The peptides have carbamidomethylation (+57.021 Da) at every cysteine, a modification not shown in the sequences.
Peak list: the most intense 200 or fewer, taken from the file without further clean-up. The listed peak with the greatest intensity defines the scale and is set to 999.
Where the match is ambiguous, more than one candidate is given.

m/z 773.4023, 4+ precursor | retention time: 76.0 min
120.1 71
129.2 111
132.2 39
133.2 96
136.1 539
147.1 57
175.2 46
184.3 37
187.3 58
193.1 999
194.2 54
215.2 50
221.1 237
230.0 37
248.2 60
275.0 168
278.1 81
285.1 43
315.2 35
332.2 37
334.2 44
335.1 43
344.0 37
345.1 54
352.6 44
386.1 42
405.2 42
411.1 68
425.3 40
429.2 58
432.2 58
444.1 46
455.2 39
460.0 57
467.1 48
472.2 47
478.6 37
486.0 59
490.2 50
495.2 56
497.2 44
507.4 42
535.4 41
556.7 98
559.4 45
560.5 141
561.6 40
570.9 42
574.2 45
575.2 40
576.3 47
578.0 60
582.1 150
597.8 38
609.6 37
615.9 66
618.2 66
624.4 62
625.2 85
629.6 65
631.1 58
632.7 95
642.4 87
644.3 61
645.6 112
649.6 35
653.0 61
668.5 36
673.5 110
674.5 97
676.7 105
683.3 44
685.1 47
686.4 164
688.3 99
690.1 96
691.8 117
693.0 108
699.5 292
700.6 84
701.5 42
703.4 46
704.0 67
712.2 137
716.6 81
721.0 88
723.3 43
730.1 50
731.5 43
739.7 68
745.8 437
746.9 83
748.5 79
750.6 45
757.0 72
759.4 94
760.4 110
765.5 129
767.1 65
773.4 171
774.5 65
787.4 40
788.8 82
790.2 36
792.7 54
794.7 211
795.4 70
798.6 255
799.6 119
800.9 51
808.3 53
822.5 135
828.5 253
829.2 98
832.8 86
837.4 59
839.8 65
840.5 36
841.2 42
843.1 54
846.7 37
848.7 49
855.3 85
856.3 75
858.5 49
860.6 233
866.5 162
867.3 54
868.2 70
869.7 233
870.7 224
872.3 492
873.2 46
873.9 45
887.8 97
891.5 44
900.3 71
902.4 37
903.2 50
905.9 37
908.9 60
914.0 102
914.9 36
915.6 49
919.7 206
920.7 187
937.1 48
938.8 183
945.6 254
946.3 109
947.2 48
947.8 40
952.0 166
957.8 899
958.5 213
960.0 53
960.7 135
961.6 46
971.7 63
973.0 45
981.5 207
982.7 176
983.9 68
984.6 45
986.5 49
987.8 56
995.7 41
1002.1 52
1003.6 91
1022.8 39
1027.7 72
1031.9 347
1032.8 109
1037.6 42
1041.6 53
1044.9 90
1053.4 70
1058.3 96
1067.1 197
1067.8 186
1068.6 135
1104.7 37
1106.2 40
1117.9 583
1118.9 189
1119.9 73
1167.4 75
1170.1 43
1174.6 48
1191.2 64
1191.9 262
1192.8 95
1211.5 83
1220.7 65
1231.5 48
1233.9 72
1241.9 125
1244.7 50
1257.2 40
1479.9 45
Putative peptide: GYGGCNTFTATAFPLREQHLAVGPLALTK - 0.99
Elemental formula: C139H216N38O40S
Theoretical neutral mass: 3089.5757 Da
Explained intensity: 40%
Cleavages seen: 18 of 28
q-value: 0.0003
Neutral mass: 3089.580 Da
Order not fixed by the main ion series: G1-Y2, G4-C5, T7-F8, P14-L15, R16-Q18, P24-L27, T28-K29
Ions assigned: 120.1 is imm(F); 136.1 is imm(Y); 193.1 is a2; 221.1 is b2; 248.2 is y2; 278.1 is b3; 495.2 is b5; 560.5 is y11^2; 582.1 is y16^3; 642.4 is y6; 699.5 is y7; 700.6 is y7 iso1; 745.8 is y21^3; 767.1 is y14^2; 798.6 is y8; 799.6 is y8 iso1; 828.5 is y23^3; 866.5 is y24^3; 869.7 is y9; 872.3 is y16^2; 945.6 is y17^2; 957.8 is y27^3; 958.5 is b9; 981.5 is y18^2; 982.7 is y10; 983.9 is y10 iso1; 1031.9 is y19^2; 1058.3 is y20-18^2; 1067.1 is y20^2; 1117.9 is y21^2; 1241.9 is y23^2

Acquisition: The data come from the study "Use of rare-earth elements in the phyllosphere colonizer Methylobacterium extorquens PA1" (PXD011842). This one is from Methylorubrum extorquens PA1. Conditions of this sample: strain: PA1; material: bacterial cells. For digestion, trypsin was used. Spectra from Orbitrap Fusion, fragmentation method HCD. Fragment masses are of low resolution, good to about 0.5 m/z.